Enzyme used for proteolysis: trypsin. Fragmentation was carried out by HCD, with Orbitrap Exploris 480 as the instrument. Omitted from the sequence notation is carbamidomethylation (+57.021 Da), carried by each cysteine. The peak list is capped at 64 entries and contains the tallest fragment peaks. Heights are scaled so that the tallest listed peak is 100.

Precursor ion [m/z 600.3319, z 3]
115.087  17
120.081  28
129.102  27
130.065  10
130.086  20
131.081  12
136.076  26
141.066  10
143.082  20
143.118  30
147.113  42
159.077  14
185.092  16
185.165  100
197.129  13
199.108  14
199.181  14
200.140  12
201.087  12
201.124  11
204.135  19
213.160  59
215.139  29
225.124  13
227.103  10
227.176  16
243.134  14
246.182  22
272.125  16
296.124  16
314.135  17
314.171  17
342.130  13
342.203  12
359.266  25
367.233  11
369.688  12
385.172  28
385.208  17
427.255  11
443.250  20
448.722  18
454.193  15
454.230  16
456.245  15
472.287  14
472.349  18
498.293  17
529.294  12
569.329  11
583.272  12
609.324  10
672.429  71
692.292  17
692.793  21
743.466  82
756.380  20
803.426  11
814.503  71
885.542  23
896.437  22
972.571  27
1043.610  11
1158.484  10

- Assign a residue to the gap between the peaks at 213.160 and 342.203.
  That is a gap of 129.043, so it matches glutamate (E) (residue mass 129.043).

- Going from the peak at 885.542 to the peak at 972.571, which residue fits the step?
  The gap is 87.029, which matches serine (S), residue mass 87.032.

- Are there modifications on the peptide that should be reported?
  No.

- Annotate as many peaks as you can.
  147.113 = y1 +K | 246.182 = y2 +V | 359.266 = y3 +L | 472.349 = y4 +I | 672.429 = y6 +AE | 743.466 = y7 +A | 814.503 = y8 +A | 885.542 = y9 +A | 972.571 = y10 +S | 1043.610 = y11 +A | 213.160 = b2 +LV | 342.203 = b3 +E | 443.250 = b4 +T | 756.380 = b7 +PSE | 129.102 = y1-H2O | 130.086 = y1-NH3 | 609.324 = b6-H2O | 896.437 = b9-H2O | 185.165 = a2 | 115.087 = int(AA-CO) | 131.081 = int(AS-CO) | 141.066 = int(AS-H2O) | 143.082 = int(AA) | 159.077 = int(AS) | 185.092 = int(PS) | 199.108 = int(TP) | 199.181 = int(IL-CO) | 201.087 = int(EA) | 215.139 = int(EI-CO) | 225.124 = int(EI-H2O) | 227.176 = int(IL) | 243.134 = int(EI) | 272.125 = int(AAE) | 296.124 = int(PSE-H2O) | 314.135 = int(PSE) | 314.171 = int(AEI) | 385.172 = int(PSEA) | 385.208 = int(AAEI) | 427.255 = int(AEIL)

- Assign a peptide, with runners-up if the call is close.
  LVETPSEASAAAAEILVK
Probability: 0.99

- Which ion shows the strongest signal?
  m/z: 185.165 | Ion: a2 | Description: the first 2 residues (LV), charge 1+, minus CO

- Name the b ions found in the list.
  b2, b3, b4 and b7.

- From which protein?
  Succinyl-CoA synthetase subunit beta (GQ588_06370, A0A857DJE4), residues 62 to 79.